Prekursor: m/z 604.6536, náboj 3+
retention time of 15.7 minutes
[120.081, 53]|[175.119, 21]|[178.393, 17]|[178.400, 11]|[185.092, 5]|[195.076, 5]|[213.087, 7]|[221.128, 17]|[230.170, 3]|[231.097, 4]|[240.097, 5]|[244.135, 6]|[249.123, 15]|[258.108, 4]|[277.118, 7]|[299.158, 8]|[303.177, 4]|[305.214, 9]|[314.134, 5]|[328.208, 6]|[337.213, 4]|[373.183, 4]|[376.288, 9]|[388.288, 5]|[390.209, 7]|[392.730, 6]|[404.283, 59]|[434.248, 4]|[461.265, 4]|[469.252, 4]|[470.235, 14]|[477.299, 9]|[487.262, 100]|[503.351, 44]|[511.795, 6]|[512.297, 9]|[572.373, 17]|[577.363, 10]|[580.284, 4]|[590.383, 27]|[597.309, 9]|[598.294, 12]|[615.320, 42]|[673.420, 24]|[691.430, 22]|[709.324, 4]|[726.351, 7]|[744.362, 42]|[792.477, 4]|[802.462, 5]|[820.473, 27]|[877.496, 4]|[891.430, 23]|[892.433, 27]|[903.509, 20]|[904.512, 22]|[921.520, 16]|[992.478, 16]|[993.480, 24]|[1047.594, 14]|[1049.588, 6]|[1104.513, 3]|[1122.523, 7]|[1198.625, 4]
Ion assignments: {"y(1) +R": 175.119, "y(2) +Q": 303.177, "y(3) +S": 390.209, "y(4) +P": 487.262, "y(4)(2+)": 244.135, "y(5) +Q": 615.320, "y(6) +E": 744.362, "y(7) +F": 891.430, "y(8) +T": 992.478, "b(1) +(tmtpro)-V": 404.283, "b(2) +V": 503.351, "b(3) +S": 590.383, "b(4) +T": 691.430, "b(5) +E": 820.473, "b(6) +T": 921.520, "y(3)-NH3": 373.183, "y(4)-H2O": 469.252, "y(4)-NH3": 470.235, "y(5)-H2O": 597.309, "y(5)-NH3": 598.294, "y(5)-H2O(2+)": 299.158, "y(6)-H2O": 726.351, "b(3)-H2O": 572.373, "b(4)-H2O": 673.420, "b(5)-H2O": 802.462, "b(6)-H2O": 903.509, "a(1)": 376.288, "a(5)": 792.477, "int(PS)": 185.092, "int(TE-H2O)": 213.087, "int(TF-CO)": 221.128, "int(TE)": 231.097, "int(EQ-H2O)": 240.097, "int(TF)": 249.123, "int(EQ)": 258.108, "int(FE)": 277.118, "imm. F": 120.081, "tag ion": 305.214, "b(6)-H2O 13C": 904.512}
Best match: (tmtpro)-VVSTETFEQPSQR (confidence 0.99)
Modifications: a TMTpro tag on the N-terminus
Formula: C72[13C]7H127N19[15N]2O27
Calculated mass: 1810.9386 Da
Share of listed intensity explained: 79%
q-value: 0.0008
Peptide ends: one end was not made by the enzyme
Order not shown by the fragments: none

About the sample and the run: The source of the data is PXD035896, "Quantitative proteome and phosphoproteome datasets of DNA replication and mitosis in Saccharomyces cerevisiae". The sample was sourced from Saccharomyces cerevisiae. Experimental condition: strain: W303; material: cells; genotype: wild type; medium: YEPD (yeast extract, peptone, glucose); method: TMT isobaric labelling. Digested with trypsin. The fragments were produced by HCD.